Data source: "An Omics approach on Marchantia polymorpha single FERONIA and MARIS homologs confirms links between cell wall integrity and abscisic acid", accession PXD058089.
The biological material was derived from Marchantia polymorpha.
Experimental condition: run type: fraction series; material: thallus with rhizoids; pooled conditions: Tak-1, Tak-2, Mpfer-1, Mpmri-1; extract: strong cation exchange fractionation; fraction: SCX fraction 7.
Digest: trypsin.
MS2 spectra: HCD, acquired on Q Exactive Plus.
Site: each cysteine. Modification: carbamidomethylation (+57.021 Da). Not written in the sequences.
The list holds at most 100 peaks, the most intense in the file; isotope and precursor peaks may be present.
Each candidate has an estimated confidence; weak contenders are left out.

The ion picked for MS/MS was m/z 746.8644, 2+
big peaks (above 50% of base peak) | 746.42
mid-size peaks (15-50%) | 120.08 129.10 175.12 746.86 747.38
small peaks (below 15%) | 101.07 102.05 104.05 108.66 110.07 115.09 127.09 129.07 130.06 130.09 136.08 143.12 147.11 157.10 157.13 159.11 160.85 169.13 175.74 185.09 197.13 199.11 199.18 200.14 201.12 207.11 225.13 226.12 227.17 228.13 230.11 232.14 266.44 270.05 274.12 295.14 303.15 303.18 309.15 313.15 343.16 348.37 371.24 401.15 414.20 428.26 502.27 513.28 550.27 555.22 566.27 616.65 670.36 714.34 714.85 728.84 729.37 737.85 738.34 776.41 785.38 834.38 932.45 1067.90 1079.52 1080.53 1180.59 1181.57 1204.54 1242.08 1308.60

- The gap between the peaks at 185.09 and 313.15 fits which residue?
  The observed gap, 128.06, agrees with the residue mass of glutamine (Q), 128.06.

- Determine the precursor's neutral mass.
  In daltons, 1491.714, from (m/z − 1.00728) × 2.

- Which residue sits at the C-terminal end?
  R, that is, arginine.

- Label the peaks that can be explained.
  {"101.07": "imm Q", "120.08": "imm F", "157.10": "a2", "175.12": "y1", "185.09": "b2", "232.14": "y2", "295.14": "b3-H2O", "313.15": "b3", "414.20": "b4", "428.26": "y4", "670.36": "y6", "737.85": "prec-H2O++", "738.34": "prec-NH3++", "746.86": "prec++", "785.38": "y7", "932.45": "y8", "1079.52": "y9", "1080.53": "y9 isotope", "1180.59": "y10"}

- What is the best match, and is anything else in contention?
  SPQTFFDQNPVGR
Estimated confidence: very strong, 99%

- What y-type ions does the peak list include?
  y1, y2, y4, y6, y7, y8, y9 and y10.

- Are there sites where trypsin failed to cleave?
  Zero missed sites.